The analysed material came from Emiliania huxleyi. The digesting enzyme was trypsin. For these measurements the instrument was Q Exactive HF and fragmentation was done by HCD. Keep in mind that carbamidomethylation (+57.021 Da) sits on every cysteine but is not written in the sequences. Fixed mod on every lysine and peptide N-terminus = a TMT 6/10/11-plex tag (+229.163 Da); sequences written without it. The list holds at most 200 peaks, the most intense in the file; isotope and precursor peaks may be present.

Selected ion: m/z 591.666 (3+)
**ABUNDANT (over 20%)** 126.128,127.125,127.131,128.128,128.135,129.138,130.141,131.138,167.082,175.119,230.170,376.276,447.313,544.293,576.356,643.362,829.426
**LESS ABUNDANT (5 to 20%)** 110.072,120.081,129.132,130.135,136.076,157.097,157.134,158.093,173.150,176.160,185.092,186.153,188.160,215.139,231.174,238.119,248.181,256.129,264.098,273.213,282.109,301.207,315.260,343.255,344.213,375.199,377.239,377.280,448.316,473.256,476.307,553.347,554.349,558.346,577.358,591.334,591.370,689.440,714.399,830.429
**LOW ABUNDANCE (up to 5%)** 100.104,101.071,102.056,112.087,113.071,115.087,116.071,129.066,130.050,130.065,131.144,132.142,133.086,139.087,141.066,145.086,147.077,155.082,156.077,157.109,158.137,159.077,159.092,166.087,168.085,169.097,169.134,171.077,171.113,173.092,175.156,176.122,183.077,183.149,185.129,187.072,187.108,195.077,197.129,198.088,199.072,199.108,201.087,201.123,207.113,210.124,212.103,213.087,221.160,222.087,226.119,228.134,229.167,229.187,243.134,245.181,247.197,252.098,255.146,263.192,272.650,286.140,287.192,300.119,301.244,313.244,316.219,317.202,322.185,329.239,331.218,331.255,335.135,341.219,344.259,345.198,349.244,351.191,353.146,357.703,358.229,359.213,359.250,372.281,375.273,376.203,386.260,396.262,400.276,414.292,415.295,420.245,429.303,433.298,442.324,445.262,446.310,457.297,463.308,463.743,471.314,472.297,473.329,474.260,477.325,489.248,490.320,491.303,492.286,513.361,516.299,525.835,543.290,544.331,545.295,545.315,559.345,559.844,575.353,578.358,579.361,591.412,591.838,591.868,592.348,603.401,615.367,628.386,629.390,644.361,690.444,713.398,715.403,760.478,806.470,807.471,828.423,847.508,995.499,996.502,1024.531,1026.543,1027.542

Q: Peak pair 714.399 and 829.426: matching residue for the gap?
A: The gap equals 115.027 and corresponds to aspartate (D), which has a residue mass of 115.027.

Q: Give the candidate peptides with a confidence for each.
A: NEAVADPSALEAK (99%)

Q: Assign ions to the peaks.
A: 102.056 imm. E, 126.128 tag reporter, 127.125 tag reporter, 127.131 tag reporter, 128.128 tag reporter, 128.135 tag reporter, 129.132 tag reporter, 129.138 tag reporter, 130.135 tag reporter, 130.141 tag reporter, 131.138 tag reporter, 131.144 tag reporter, 132.142 tag reporter isotope, 230.170 tag ion, 231.174 tag ion isotope, 238.119 internal PSA-H2O, 256.129 internal PSA, 282.109 internal DPS-H2O, 286.140 internal VAD, 300.119 internal DPS, 316.219 a1+, 344.213 b1+, 359.250 y1-NH3+, 376.276 y1+, 377.280 y1+ isotope, 429.303 y2-H2O+, 445.262 a2+, 447.313 y2+, 448.316 y2+ isotope, 473.256 b2+, 474.260 b2+ isotope, 516.299 a3+, 544.293 b3+, 545.295 b3+ isotope, 558.346 y3-H2O+, 559.345 y3-H2O+ isotope, 576.356 y3+, 577.358 y3+ isotope, 578.358 y3+ 2nd isotope, 579.361 y3+ 3rd isotope, 615.367 a4+, 643.362 b4+, 644.361 b4+ isotope, 689.440 y4+, 690.444 y4+ isotope, 714.399 b5+, 715.403 b5+ isotope, 760.478 y5+, 829.426 b6+, 830.429 b6+ isotope, 847.508 y6+, 995.499 b8-H2O+, 996.502 b8-H2O+ isotope